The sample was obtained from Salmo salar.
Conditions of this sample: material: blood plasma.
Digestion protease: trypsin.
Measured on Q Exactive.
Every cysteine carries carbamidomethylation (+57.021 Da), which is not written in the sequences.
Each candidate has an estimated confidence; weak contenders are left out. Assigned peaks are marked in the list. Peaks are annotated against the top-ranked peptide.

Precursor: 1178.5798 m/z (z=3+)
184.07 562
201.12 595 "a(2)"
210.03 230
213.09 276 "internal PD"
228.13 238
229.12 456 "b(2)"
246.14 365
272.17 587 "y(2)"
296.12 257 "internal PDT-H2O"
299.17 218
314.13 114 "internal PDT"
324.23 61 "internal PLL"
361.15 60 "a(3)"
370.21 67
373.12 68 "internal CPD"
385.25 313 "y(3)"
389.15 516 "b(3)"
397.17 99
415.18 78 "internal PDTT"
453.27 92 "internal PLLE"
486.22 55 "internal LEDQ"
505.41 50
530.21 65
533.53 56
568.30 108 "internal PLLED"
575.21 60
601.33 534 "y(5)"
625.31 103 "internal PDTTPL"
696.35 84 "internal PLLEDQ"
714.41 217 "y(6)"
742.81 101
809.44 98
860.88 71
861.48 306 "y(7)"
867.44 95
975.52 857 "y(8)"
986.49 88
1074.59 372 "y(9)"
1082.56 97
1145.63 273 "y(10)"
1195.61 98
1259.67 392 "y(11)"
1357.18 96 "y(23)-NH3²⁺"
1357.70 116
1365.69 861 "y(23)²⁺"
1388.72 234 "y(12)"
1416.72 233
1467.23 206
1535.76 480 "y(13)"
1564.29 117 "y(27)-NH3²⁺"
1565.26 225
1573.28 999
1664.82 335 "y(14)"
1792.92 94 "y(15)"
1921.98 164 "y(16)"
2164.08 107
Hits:
#1 DLCPDTTPLLEDQIEKEFENAVNFISEIPR picked at isotope +1 (tentative, 50%)
#2 DLCPDTTPLLEDQ[+0.9840]IEKEFENAVNFISEIPR (doubtful, 25%)
Deamidation and a 13C precursor both add about 1 Da.
Neutral mass: 3532.718 Da (M+1 peak)